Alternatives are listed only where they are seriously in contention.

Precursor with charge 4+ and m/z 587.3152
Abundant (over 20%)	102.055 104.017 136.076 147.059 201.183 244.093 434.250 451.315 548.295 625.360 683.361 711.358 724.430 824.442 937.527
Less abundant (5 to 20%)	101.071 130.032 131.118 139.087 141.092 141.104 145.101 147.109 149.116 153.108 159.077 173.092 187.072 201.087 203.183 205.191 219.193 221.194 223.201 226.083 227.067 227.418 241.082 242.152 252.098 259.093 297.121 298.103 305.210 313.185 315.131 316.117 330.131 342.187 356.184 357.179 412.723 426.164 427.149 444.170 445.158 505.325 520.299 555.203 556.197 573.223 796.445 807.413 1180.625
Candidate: [iTRAQ8plex]-ENYLIQDAEEIVC[Propionamide]K[iTRAQ8plex] (prob. 0.90)
Mods: an iTRAQ 8-plex tag on the N-terminus, propionamide on C13 and an iTRAQ 8-plex tag on K14 | Share of listed intensity explained: 68% | Cleavages seen: 8 of 13 | Organism: Capra hircus | Neutral mass: 2345.232 Da | Order taken from the database: Q6-I11
Identified fragments:
imm(Q): 101.071
imm(E): 102.055
imm(Y): 136.076
internal DA-CO: 159.077
internal AE-CO: 173.092
internal DA: 187.072
internal AE: 201.087
internal EE-H2O: 241.082
internal QD: 244.093
internal EE: 259.093
cleaved tag: 305.210
y2^2+: 313.185
internal QDA: 315.131
internal AEE: 330.131
b1: 434.250
internal QDAE: 444.170
internal DAEE: 445.158
y1: 451.315
a2: 520.299
b2: 548.295
y2: 625.360
a3: 683.361
b3: 711.358
y3: 724.430
a4: 796.445
b4-NH3: 807.413
b4: 824.442
b5: 937.527

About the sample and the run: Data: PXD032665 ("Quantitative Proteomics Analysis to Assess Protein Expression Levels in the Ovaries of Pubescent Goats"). The sample was obtained from Capra hircus. Recorded for this sample: strain: Anhui white goat; material: ovary; itraq mix: prepubertal and pubertal ovaries. Peptides were generated by digestion with trypsin. The mass spectrometer was Q Exactive HF.